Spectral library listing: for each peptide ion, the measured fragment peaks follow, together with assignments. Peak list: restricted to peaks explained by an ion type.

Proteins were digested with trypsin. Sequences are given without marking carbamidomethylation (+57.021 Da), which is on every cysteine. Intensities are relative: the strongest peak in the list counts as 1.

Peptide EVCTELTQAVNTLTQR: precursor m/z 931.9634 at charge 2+
371.134 → 0.189 b(3)-H2O | 404.219 → 0.699 y(3) | 490.198 → 0.389 b(4) | 517.306 → 0.181 y(4) | 601.219 → 0.440 b(5)-H2O
618.351 → 0.130 y(5) | 619.236 → 0.452 b(5) | 714.324 → 0.145 b(6)-H2O | 732.323 → 0.490 b(6) | 732.397 → 1.000 y(6)
808.912 → 0.158 y(14)-H2O^2 | 815.352 → 0.312 b(7)-H2O | 817.913 → 0.177 y(14)^2 | 831.455 → 0.423 y(7) | 833.369 → 0.351 b(7)
902.499 → 0.928 y(8) | 922.944 → 0.349 p-H2O^2 | 943.409 → 0.133 b(8)-H2O | 961.426 → 0.139 b(8) | 962.433 → 0.139 b(8)+i
1131.623 → 0.198 y(10)
Confidence: 0.99

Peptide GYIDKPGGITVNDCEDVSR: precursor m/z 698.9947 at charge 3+
221.090 → 0.097 b(2) | 476.247 → 0.111 y(4) | 542.289 → 0.148 b(11)-H2O^2 | 577.289 → 0.105 b(5) | 589.247 → 0.091 y(10)-NH3^2
597.749 → 0.193 y(10)^2 | 599.313 → 0.081 b(12)-H2O^2 | 605.287 → 0.127 y(5) | 657.316 → 0.097 b(6)-NH3 | 765.317 → 0.544 y(6)
810.366 → 0.096 b(15)^2 | 872.400 → 0.087 y(16)-H2O^2 | 880.341 → 0.350 y(7) | 881.403 → 0.375 y(16)^2 | 901.476 → 0.102 b(9)
902.473 → 0.102 b(9)+i | 929.442 → 0.155 y(17)-NH3^2 | 994.385 → 0.315 y(8) | 1002.534 → 0.130 b(10) | 1093.474 → 0.157 y(9)
1874.875 → 1.000 y(17)
Confidence: 0.99

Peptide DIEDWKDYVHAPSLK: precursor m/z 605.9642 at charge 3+
326.684 → 0.029 y(6)^2 | 347.224 → 0.034 y(3) | 430.203 → 0.026 int(DWK) | 515.314 → 0.099 y(5) | 651.290 → 0.051 b(10)^2
652.371 → 0.202 y(6) | 1301.568 → 0.090 b(10) | 1343.693 → 0.207 y(11) | 1458.726 → 0.203 y(12) | 1587.769 → 0.528 y(13)
1815.872 → 1.000 p
Confidence: 0.99